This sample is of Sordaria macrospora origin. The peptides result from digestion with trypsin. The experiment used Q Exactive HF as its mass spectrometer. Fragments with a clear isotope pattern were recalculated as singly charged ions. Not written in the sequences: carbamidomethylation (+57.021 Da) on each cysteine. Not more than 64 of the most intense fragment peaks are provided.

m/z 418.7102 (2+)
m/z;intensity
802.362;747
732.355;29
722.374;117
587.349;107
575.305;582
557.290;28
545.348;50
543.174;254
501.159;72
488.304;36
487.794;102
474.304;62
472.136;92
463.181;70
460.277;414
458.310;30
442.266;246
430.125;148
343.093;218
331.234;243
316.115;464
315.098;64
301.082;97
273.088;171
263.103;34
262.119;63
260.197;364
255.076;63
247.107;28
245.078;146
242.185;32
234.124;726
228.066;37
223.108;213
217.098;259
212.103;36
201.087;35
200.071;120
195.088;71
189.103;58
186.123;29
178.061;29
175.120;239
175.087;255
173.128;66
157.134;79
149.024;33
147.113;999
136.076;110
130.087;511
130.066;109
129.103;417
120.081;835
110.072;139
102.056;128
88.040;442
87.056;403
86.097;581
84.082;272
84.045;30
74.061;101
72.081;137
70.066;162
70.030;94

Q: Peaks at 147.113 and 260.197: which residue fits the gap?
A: Observed difference: 113.084. Matching residue: leucine or isoleucine (L/I). Residue mass: 113.084.

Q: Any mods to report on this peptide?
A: Modifications to report: none.

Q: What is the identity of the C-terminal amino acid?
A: Lysine, written K.

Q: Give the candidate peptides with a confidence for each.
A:
1. NFDEAIK [99%]

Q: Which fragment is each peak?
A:
84.045: imm. E-H2O
84.082: imm. K-NH3
86.097: imm. L/I
87.056: a1
88.040: imm. D
102.056: imm. E
120.081: imm. F
129.103: y1-H2O
130.087: y1-NH3
147.113: y1
201.087: int EA
234.124: a2
242.185: y2-H2O
245.078: int DE
260.197: y2
262.119: b2
263.103: int FD
316.115: int DEA
331.234: y3
442.266: y4-H2O
460.277: y4
463.181: int FDEA
557.290: y5-H2O
575.305: y5
722.374: y6

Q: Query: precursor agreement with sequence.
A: theoretical_mz=418.7111; error=-2.1 ppm.

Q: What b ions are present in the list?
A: b2.